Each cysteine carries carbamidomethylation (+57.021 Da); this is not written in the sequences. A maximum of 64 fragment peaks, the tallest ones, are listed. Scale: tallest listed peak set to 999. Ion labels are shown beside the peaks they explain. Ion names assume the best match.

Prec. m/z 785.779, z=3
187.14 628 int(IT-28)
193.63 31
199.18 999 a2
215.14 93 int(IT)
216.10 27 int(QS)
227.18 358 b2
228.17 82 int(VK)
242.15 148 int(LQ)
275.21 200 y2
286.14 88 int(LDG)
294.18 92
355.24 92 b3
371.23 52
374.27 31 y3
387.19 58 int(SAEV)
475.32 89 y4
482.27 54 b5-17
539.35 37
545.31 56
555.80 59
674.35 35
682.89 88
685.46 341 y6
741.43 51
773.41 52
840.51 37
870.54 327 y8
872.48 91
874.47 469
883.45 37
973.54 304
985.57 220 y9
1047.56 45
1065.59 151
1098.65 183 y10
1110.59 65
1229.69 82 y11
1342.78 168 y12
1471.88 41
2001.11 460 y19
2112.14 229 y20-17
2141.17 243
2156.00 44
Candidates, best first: {"ILQSGSAEVKLMLDGQPITVKK": "almost certain"}
Modified residues: none
Monoisotopic mass: 2354.3243 Da
Share of listed intensity explained: 70%
Bonds covered: 11 of 21
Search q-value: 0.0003
Protein match: Biotin carboxyl carrier protein of putative acetyl-CoA/ propionyl-CoA carboxylase (accA, A0A060HPY2)
Residues: 59-80
Taxon: Nitrososphaera viennensis
Measured neutral mass: 2354.315 Da
Residues the ladder does not order: S4-K10, G15-Q16, P17-I18

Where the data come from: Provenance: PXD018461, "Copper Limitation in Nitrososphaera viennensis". Organism(s): Nitrososphaera viennensis EN76. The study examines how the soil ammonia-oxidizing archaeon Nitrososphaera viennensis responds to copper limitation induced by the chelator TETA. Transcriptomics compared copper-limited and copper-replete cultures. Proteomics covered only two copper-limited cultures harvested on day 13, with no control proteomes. Sample conditions: strain: EN76; material: cells; treatment: copper limitation (TETA chelator); time: 13 days; extract: TRIzol protein extract. The proteins had been digested by trypsin. The mass spectrometer used for acquisition was Q Exactive Plus. The peak lists were processed by MaxQuant, which moves fragments of known charge to their 1+ m/z.